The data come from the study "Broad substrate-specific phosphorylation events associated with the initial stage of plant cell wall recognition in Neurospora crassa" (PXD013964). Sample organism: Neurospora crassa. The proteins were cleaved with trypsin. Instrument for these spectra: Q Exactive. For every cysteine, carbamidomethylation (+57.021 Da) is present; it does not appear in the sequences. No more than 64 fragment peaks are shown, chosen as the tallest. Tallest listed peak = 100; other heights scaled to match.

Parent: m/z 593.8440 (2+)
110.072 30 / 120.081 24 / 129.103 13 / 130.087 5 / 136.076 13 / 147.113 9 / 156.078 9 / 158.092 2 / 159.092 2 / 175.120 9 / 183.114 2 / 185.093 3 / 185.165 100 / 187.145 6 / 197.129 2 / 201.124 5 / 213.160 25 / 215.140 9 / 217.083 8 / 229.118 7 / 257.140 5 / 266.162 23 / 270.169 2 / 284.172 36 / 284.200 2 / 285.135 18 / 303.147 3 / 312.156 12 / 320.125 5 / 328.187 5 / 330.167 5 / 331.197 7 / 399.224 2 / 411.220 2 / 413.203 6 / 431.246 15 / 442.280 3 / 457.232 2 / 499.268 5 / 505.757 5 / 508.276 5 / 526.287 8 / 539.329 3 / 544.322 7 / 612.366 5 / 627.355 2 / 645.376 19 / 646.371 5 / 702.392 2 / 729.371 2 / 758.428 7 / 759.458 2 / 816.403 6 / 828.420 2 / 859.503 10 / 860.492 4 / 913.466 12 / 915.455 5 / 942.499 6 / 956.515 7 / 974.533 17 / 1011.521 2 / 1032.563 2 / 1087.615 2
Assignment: VLDTITLFHK, probability 99%
Modified residues: none
Formula: C56H91N13O15
Precursor mass error: -1.9 ppm
Backbone bonds with an ion: 7 of 9
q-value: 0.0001
Organism: Neurospora crassa
Neutral mass: 1185.673 Da
Assignments:
185.165 → a(2)
284.172 → y(2)
110.072 → immonium H
213.160 → b(2)
120.081 → immonium F
266.162 → y(2)-H2O
645.376 → y(5)
285.135 → int. FH
974.533 → y(8)
129.103 → y(1)-H2O
312.156 → int. LDT-H2O
859.503 → y(7)
147.113 → y(1)
215.140 → int. TI
217.083 → int. DT
544.322 → y(4)
229.118 → int. LD
956.515 → y(8)-H2O
187.145 → int. TI-CO
130.087 → y(1)-NH3
328.187 → b(3)
499.268 → int. TLFH
257.140 → int. FH-CO
330.167 → int. LDT
201.124 → int. LD-CO
197.129 → int. TI-H2O
411.220 → b(4)-H2O
1087.615 → y(9)